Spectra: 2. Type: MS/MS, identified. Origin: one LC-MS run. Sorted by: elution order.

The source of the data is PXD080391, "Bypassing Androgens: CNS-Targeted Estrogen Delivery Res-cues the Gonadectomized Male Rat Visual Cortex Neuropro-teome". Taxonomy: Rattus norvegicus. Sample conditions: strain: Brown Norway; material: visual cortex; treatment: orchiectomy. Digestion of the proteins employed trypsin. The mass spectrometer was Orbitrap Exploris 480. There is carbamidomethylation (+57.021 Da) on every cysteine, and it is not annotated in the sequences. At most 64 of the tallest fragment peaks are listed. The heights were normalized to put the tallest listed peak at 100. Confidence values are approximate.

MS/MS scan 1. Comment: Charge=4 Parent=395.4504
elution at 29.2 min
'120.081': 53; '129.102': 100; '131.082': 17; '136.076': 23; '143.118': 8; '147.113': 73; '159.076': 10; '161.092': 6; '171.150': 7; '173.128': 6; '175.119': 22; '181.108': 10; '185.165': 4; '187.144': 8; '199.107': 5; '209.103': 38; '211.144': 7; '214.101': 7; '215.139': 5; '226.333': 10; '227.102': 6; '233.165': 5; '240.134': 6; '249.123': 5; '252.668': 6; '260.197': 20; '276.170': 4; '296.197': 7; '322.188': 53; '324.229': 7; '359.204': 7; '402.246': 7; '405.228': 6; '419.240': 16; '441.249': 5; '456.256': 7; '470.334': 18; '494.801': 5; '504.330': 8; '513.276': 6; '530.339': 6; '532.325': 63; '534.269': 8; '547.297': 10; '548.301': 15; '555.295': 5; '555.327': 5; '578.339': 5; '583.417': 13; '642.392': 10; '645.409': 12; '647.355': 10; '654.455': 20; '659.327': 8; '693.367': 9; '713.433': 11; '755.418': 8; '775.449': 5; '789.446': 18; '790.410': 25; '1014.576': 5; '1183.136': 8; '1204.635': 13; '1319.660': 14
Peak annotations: [(175.119, "y1+ +R"), (405.228, "y3+ +MV"), (534.269, "y4+ +E"), (647.355, "y5+ +I"), (775.449, "y6+ +K"), (1204.635, "y10+"), (1319.660, "y11+ +D"), (1014.576, "y8-H2O+"), (161.092, "a2+")]
Assignment: TSADGN[Deamidated]EKKIEMVR
How sure: high, 85%
Share of listed intensity explained: 10%; From protein: 14-3-3 protein gamma (Ywhag, P61983); Organism: Rattus norvegicus; Observed mass: 1577.772 Da

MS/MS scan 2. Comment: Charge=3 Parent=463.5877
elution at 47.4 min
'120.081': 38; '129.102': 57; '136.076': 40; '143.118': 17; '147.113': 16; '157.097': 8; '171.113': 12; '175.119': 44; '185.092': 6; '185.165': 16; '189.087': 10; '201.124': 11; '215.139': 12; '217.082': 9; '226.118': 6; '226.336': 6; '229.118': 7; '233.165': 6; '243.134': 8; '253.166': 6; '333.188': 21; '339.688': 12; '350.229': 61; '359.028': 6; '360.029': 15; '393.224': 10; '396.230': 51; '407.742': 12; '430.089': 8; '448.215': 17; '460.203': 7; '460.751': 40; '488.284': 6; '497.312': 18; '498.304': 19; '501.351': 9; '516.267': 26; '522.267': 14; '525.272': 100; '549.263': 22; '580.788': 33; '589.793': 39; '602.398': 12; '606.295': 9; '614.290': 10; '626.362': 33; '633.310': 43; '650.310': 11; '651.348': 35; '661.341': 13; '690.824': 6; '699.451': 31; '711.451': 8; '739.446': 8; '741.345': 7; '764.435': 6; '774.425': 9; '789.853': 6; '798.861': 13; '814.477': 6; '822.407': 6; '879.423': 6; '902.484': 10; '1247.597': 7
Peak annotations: [(175.119, "y1+ +R"), (333.188, "y3+ +SA"), (448.215, "y4+ +N[Deamidated]"), (549.263, "y5+ +T"), (650.310, "y6+ +T"), (498.304, "b4+"), (626.362, "b5+ +Q"), (739.446, "b6+ +L"), (253.166, "b2-NH3+"), (711.451, "a6+")]
Assignment: LRLDQLTTN[Deamidated]SAR
How sure: very high, 99%
Share of listed intensity explained: 16%; From protein: Glial fibrillary acidic protein (Gfap, P47819); Organism: Rattus norvegicus; Observed mass: 1387.741 Da